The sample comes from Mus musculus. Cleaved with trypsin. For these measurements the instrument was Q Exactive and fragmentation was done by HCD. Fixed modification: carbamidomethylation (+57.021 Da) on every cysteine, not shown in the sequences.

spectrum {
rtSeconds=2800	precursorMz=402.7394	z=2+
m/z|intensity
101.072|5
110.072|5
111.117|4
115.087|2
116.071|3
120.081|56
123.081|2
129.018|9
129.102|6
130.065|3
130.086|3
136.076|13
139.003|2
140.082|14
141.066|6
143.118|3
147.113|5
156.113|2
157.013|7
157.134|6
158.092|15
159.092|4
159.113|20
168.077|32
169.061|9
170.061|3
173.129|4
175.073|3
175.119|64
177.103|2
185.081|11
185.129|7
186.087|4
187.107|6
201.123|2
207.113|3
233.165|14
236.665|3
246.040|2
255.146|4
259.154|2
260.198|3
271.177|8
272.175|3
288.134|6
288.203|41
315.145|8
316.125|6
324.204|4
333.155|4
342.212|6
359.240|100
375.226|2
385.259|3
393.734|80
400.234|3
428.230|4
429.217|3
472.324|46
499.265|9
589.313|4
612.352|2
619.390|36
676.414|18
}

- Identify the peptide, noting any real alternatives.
  QGFIALR (prob. 95%); else QGFLALR (prob. 5%)
These differ only by I and L, which have the same mass.

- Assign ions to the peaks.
  175.119 → y(1)
288.203 → y(2)
359.240 → y(3)
472.324 → y(4)
236.665 → y(4)++
619.390 → y(5)
676.414 → y(6)
186.087 → b(2)
333.155 → b(3)
271.177 → y(2)-NH3
342.212 → y(3)-NH3
168.077 → b(2)-H2O
169.061 → b(2)-NH3
315.145 → b(3)-H2O
428.230 → b(4)-H2O
429.217 → b(4)-NH3
499.265 → b(5)-H2O
612.352 → b(6)-H2O
101.072 → a(1)
158.092 → a(2)
393.734 → p-H2O++
157.134 → int IA-CO
185.129 → int IA
120.081 → immonium F

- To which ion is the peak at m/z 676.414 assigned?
  You are looking at y(6) at m/z 676.414, which corresponds to the last 6 residues (GFIALR), charge 1+.

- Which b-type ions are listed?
  b2 and b3.